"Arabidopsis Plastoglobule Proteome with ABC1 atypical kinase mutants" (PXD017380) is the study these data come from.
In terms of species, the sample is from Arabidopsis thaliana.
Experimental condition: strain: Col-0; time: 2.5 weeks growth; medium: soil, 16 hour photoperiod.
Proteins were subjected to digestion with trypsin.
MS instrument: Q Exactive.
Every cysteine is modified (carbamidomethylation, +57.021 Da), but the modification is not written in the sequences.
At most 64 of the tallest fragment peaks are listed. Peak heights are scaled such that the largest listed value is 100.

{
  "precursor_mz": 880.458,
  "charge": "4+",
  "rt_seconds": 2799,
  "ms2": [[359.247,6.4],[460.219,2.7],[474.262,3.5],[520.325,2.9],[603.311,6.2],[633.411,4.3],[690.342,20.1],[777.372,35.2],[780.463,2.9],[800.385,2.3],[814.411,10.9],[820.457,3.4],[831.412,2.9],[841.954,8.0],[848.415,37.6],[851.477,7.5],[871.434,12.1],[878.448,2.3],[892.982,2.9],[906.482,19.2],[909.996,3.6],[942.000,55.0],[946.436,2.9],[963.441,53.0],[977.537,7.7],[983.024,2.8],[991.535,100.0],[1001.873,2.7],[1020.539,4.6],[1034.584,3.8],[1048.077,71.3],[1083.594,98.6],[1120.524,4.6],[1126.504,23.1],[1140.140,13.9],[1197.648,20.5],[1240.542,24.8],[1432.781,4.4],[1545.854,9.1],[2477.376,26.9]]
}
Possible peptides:
- ILGVHIMSPNAGELIHEAVLAINYDASSEDIAR [toss-up]
- ILGVHIM[Oxidation]APNAGELIHEAVLAINYDASSEDIAR [toss-up]
More than one peptide fits the precursor and some of the fragments.
Measured neutral mass: 3517.803 Da
Fragment assignments, assuming the first: 359.247 y3, 474.262 y4, 603.311 y5, 690.342 y6, 777.372 y7, 848.415 y8, 963.441 y9, 1126.504 y10, 1240.542 y11, 520.325 b5, 633.411 b6, 851.477 b8, 1432.781 b14, 1545.854 b15, 841.954 b16^2+, 906.482 b17^2+, 942.000 b18^2+, 991.535 b19^2+, 1048.077 b20^2+, 1083.594 b21^2+, 1140.140 b22^2+, 983.024 b19-NH3^2+